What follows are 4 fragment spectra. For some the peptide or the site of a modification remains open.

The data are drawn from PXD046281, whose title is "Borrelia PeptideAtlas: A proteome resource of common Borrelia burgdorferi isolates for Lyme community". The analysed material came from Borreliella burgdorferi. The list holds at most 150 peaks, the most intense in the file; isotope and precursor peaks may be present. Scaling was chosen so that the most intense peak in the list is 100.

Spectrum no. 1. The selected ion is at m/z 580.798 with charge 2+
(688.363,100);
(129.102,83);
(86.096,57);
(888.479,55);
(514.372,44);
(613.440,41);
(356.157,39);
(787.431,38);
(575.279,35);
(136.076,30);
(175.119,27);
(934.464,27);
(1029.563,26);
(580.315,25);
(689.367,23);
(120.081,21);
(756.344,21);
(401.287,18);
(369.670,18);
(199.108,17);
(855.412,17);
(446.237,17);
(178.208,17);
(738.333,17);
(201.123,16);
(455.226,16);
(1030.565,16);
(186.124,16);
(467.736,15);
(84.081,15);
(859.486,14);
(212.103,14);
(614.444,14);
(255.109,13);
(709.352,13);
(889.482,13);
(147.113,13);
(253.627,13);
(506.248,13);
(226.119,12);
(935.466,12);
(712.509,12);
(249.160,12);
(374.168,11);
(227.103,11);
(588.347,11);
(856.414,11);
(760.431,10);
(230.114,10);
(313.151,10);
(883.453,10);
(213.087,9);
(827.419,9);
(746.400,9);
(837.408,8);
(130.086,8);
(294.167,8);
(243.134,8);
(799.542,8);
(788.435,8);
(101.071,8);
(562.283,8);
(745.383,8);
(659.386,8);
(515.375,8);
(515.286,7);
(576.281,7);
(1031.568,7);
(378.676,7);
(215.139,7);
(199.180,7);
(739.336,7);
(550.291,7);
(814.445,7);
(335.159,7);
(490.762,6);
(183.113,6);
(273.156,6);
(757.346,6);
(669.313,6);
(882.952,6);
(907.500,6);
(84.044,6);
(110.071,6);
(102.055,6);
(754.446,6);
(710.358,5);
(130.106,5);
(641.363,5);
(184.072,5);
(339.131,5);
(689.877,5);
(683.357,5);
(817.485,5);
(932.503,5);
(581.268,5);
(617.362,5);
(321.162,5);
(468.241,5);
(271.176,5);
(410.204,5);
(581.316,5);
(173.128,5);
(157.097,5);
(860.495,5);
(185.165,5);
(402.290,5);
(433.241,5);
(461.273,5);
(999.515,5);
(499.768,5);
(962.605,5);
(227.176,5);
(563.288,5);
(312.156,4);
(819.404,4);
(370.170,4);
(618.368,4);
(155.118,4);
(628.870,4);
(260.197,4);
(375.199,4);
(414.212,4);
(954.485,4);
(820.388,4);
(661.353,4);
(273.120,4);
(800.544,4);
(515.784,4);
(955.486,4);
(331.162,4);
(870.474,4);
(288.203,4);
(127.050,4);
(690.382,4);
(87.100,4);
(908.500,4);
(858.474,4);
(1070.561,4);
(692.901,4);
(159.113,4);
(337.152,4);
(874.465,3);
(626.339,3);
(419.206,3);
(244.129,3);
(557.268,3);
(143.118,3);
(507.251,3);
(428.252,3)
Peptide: (+42.01)-TQ(+0.98)TVIEAAER (prob. 90%)
Molecular formula: C48H81N13O20 | Measured neutral mass: 1159.581 Da | Order not fixed by the main ion series: T1-Q2, A8-E9
Fragment matches: imm. E-18 = 84.04, imm. L/I = 86.10, imm. L/I iso1 = 87.10, imm. E = 102.06, y1 = 175.12, y3 = 375.20, y4 = 446.24, y5-18 = 557.27, y5 = 575.28, y5 iso1 = 576.28, y6 = 688.36, y6 iso1 = 689.37, y6 iso2 = 690.38, y7 = 787.43, y7 iso1 = 788.44, y8-18 = 870.47, y8 = 888.48, y8 iso1 = 889.48, y9-18 = 999.52

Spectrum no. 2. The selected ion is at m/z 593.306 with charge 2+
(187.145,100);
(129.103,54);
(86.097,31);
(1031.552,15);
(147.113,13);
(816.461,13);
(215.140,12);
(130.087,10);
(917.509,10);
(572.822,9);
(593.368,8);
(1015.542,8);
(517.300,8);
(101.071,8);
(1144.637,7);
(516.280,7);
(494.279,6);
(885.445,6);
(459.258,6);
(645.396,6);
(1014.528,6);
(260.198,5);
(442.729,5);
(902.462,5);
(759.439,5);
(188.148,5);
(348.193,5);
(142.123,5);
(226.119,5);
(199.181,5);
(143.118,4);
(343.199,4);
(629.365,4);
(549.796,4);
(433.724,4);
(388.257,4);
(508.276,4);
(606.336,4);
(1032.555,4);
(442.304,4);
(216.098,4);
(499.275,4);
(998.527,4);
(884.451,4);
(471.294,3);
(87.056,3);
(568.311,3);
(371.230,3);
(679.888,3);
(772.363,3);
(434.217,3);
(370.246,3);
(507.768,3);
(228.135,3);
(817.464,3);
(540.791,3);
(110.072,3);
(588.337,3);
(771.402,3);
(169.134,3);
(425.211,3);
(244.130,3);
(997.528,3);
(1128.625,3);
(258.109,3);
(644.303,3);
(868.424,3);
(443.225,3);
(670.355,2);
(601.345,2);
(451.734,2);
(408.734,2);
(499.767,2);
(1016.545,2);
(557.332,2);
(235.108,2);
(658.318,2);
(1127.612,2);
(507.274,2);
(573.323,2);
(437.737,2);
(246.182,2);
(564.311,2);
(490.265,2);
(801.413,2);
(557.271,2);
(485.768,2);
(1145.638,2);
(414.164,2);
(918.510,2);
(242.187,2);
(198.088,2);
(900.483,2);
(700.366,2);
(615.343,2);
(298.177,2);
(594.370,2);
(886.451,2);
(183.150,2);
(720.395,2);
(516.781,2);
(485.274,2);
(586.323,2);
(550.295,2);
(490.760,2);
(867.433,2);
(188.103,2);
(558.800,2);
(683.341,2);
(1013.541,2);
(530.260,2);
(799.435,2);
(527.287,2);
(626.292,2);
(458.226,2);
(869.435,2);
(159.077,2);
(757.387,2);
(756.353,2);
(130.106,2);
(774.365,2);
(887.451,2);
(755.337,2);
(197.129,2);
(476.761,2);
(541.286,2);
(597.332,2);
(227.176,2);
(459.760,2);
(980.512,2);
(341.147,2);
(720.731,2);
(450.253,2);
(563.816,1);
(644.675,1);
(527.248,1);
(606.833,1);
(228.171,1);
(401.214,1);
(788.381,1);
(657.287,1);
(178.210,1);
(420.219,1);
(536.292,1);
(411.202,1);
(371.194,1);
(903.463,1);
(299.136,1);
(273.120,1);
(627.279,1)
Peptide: (+42.01)-E(-18.01)NR(+0.98)N(+0.98)KEQLK with an M+1 precursor (prob. 40%); or (+42.01)-E(-18.01)N(+0.98)RN(+0.98)KEQLK with an M+1 precursor (prob. 30%); or (+42.01)-E(-18.01)N(+0.98)RNKEQLK with an M+2 precursor (prob. 15%)
Measured neutral mass: 1184.597 Da (M+1 peak)
Fragment matches (top candidate): imm. L/I = 86.10, imm. N = 87.06, imm. Q = 101.07, y1-18 = 129.10, y1-17 = 130.09, y1-18 iso1 = 130.11, y1 = 147.11, y2-18 = 242.19, y2 = 260.20, y3-18 = 370.25, internal EQL = 371.19, y3-17 = 371.23, y3 = 388.26, internal R(+0.98)N(+0.98)K = 401.21, y7-18^2+ = 450.25, y7^2+ = 459.26, y7^2+ iso1 = 459.76, y8-18^2+ = 507.27, y8-17^2+ = 507.77, y8-17^2+ iso1 = 508.28, y8^2+ = 516.28, y8^2+ iso1 = 516.78, y4 = 517.30, internal R(+0.98)N(+0.98)KE = 530.26, y5 = 645.40, y7-17 = 900.48, y7 = 917.51, y7 iso1 = 918.51, y8-18 = 1013.54, y8-17 = 1014.53, y8-17 iso1 = 1015.54, y8-17 iso2 = 1016.55, y8 = 1031.55, y8 iso1 = 1032.56

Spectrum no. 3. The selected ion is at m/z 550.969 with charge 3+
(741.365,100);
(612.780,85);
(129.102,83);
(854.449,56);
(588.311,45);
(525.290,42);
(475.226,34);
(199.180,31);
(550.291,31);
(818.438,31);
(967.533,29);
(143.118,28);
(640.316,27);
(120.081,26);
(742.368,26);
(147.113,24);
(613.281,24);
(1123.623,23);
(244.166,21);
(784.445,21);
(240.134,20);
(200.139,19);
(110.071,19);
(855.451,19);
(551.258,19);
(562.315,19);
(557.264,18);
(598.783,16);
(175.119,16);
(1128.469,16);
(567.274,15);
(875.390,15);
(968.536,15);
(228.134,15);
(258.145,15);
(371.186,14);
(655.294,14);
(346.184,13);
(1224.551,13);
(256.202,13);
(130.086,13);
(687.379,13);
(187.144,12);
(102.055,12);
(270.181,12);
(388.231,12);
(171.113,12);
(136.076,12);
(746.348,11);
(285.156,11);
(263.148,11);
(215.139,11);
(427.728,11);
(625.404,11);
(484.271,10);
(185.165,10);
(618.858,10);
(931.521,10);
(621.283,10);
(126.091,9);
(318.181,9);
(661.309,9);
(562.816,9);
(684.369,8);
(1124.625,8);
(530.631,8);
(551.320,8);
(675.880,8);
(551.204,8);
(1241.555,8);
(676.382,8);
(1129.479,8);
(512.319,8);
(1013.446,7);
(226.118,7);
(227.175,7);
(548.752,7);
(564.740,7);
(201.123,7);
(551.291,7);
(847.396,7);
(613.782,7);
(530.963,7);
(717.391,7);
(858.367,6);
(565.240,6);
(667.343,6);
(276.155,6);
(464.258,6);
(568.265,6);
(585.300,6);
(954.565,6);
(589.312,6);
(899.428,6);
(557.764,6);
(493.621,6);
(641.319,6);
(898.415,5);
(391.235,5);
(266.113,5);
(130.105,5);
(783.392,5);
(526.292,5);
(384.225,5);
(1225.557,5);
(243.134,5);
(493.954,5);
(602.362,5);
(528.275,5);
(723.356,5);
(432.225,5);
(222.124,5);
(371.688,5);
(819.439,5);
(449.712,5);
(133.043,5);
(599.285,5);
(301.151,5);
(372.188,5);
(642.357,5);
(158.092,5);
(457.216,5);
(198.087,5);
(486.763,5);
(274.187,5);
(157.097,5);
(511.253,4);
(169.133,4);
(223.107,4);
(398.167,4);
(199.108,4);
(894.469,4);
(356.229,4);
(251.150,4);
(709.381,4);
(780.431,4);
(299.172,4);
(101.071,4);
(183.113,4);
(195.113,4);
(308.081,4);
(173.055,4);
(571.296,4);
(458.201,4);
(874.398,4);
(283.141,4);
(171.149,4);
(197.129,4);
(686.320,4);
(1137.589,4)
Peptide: (+42.01)-EKN(+0.98)IGVLITDHNVR (prob. 90%)
Molecular formula: C71H119N21O24 | Measured neutral mass: 1649.885 Da | Order not fixed by the main ion series: K2-N3, G5-V6
Fragment matches: imm. E = 102.06, imm. H = 110.07, y1-17 = 158.09, y1 = 175.12, y4^2+ = 263.15, internal IGV = 270.18, y2 = 274.19, y6^2+ = 371.19, y6^2+ iso1 = 371.69, y6^2+ iso2 = 372.19, y3 = 388.23, y7^2+ = 427.73, y8^2+ = 484.27, y13^3+ = 493.95, y4 = 525.29, y4 iso1 = 526.29, y10^2+ = 562.32, y10^2+ iso1 = 562.82, b5-18 = 567.27, b5-17 = 568.27, y11^2+ = 618.86, y5 = 640.32, y5 iso1 = 641.32, y6-18 = 723.36, y6 = 741.37, y6 iso1 = 742.37, y7 = 854.45, y7 iso1 = 855.45, y8 = 967.53, y8 iso1 = 968.54, y10 = 1123.62, y10 iso1 = 1124.63

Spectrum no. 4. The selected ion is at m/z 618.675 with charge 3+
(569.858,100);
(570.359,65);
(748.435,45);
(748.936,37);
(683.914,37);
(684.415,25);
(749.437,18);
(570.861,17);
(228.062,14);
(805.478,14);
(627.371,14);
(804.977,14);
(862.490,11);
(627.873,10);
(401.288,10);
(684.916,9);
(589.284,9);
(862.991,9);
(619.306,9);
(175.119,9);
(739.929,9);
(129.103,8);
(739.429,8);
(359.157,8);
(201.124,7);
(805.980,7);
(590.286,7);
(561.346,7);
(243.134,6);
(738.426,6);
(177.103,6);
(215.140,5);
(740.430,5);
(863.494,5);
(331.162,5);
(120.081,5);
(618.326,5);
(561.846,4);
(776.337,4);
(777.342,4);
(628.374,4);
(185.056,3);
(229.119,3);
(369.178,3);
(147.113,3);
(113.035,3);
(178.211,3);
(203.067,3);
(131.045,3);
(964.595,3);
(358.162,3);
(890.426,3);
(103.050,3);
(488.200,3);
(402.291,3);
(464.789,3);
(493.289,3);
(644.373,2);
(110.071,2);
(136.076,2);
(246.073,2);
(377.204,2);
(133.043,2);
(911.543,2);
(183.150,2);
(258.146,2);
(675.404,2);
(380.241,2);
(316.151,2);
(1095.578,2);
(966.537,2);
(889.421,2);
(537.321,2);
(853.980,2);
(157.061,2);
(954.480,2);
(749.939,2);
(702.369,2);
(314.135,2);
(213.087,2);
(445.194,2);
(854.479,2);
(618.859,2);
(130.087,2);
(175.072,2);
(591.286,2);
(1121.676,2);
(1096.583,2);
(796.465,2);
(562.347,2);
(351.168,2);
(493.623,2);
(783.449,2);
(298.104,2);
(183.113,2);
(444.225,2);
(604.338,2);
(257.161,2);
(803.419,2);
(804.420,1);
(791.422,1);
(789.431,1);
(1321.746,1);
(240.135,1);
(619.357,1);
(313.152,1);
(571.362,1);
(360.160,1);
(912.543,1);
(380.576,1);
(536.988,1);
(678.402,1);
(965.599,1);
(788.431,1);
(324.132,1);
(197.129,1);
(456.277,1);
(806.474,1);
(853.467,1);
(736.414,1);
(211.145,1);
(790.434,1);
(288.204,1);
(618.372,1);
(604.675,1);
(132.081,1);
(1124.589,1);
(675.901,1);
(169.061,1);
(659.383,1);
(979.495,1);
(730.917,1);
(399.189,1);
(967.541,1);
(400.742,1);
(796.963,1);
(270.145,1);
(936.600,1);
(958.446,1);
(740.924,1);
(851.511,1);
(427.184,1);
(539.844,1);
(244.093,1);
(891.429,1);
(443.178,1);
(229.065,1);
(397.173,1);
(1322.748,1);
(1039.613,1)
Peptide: (+42.01)-SDLELDPIKRQDILR with an M+1 precursor (prob. 99%)
Molecular formula: C80H137N23O27 | Measured neutral mass: 1853.003 Da (M+1 peak) | Order not fixed by the main ion series: P7-I8, Q11-D12
Fragment matches: y1 = 175.12, internal PI-28 = 183.15, internal DL-28 = 201.12, internal PI = 211.15, internal DP = 213.09, internal LE-28 = 215.14, internal DL = 229.12, internal LE = 243.13, internal QD = 244.09, y2 = 288.20, b3 = 358.16, y6^2+ = 400.74, y3 = 401.29, y3 iso1 = 402.29, y7-17^2+ = 456.28, y7^2+ = 464.79, y13^3+ = 536.99, y13^3+ iso1 = 537.32, y9-17^2+ = 561.35, y9-17^2+ iso1 = 561.85, y9-17^2+ iso2 = 562.35, y9^2+ = 569.86, y9^2+ iso1 = 570.36, y9^2+ iso2 = 570.86, y9^2+ iso3 = 571.36, y10^2+ = 627.37, y10^2+ iso1 = 627.87, y10^2+ iso2 = 628.37, y5 = 644.37, y11-17^2+ = 675.40, y11-17^2+ iso1 = 675.90, y11^2+ = 683.91, y11^2+ iso1 = 684.42, y11^2+ iso2 = 684.92, internal PIKRQD = 738.43, y12-18^2+ = 739.43, y12-17^2+ = 739.93, y12-17^2+ iso1 = 740.43, y12-17^2+ iso2 = 740.92, y12^2+ = 748.44, y12^2+ iso1 = 748.94, y12^2+ iso2 = 749.44, y12^2+ iso3 = 749.94, y6-17 = 783.45, y13-17^2+ = 796.47, y13-17^2+ iso1 = 796.96, y13^2+ = 804.98, y13^2+ iso1 = 805.48, y13^2+ iso2 = 805.98, y13^2+ iso3 = 806.47, y14-17^2+ = 853.98, y14-17^2+ iso1 = 854.48, y14^2+ = 862.49, y14^2+ iso1 = 862.99, y14^2+ iso2 = 863.49, y7-17 = 911.54, y7-17 iso1 = 912.54, y9-17 = 1121.68